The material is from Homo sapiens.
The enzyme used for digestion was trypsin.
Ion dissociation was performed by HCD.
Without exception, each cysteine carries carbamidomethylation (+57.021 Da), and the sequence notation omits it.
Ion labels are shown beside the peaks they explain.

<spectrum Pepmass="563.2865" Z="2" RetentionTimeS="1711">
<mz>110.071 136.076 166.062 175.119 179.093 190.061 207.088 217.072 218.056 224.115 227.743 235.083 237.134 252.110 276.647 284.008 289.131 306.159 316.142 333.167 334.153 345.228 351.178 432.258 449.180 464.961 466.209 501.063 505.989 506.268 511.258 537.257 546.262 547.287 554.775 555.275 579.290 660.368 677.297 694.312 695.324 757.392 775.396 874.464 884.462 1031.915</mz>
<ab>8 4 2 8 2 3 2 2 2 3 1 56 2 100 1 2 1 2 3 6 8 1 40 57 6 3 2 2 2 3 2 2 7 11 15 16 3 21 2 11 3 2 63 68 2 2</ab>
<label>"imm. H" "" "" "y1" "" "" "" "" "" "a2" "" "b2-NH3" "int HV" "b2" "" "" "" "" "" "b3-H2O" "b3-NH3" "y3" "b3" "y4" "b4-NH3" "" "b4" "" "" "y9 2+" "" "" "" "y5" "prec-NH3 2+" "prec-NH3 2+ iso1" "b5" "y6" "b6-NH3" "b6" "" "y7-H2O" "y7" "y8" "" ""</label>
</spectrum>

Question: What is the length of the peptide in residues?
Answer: 10 amino acid residues.

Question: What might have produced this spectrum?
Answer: NHVDLDSGLR
Estimated probability: 0.99
Alternative assignments: none found